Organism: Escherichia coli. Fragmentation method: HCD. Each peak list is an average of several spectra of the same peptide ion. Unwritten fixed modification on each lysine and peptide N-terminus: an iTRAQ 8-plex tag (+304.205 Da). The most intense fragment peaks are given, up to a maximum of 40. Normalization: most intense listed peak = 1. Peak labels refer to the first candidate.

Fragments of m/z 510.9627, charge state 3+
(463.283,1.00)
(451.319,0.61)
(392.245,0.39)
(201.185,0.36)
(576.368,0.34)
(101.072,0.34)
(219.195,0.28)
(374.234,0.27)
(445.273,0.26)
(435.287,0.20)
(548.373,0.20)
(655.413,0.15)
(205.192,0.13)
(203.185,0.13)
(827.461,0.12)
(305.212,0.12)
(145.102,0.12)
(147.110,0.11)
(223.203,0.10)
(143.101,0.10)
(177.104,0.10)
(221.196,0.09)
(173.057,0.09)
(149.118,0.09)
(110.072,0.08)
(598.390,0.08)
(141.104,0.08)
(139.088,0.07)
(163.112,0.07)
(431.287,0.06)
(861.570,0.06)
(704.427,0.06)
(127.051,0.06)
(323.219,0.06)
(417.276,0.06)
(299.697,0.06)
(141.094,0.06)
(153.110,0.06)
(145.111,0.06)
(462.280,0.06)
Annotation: Imm-Q = 101.072 | internal-GN(+0.98) = 173.057 | y2++ = 299.697 | intact tag = 305.212 | b1 = 392.245 | a2 = 435.287 | b2-H2O = 445.273 | y1 = 451.319 | b2 = 463.283 | a3 = 548.373 | b3 = 576.368 | y2 = 598.390 | y3 = 655.413 | b4 = 704.427 | y5 = 827.461
Call: SAIQGN(+0.98)GFK
Conf.: 0.99
Modified residues: deamidation on N6
Formula: C54[13C]14H111N17[15N]2O20
Theoretical neutral mass: 1529.8663 Da
Share of listed intensity explained: 60%
Bonds covered: 7 of 8
Protein match: Cold shock-like protein CspC (cspC, P0A9Y6)